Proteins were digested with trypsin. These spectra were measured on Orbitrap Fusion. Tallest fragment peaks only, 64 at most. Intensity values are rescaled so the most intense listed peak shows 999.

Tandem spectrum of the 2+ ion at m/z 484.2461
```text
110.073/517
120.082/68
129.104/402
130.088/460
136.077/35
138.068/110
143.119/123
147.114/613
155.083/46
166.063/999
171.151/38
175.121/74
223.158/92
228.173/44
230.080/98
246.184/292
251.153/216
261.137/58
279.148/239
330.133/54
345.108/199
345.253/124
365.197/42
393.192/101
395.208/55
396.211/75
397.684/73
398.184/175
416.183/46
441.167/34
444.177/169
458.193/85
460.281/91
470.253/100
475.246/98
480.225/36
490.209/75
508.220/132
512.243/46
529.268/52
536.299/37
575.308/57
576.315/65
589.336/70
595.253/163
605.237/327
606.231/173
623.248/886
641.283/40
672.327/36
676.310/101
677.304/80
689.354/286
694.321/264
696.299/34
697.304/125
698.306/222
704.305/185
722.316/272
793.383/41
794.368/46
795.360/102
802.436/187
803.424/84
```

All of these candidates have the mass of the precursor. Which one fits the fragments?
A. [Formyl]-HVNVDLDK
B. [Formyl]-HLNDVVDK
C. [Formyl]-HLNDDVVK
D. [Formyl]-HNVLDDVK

Answer: C, [Formyl]-HLNDDVVK.

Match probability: 90%
Assigned peaks:
b1	166.063
b5	623.248
y1	147.114
immonium H	110.073
y1-NH3	130.088
y1-H2O	129.104
b5-H2O	605.237
y2	246.184
y6	689.354
b6	722.316
a6	694.321
b2	279.148
a2	251.153
int. NDD	345.108
y7	802.436
b6-H2O	704.305
int. NDDV	444.177
a5	595.253
b4	508.220
y3	345.253
a1	138.068
b3	393.192
prec-H2O 2+	475.246
int. ND	230.080
y4	460.281
int. LNDD	458.193
b4-H2O	490.209
b2-H2O	261.137
y5	575.308
int. DDV	330.133
y2-H2O	228.173
a3	365.197
a4	480.225
y6-NH3	672.327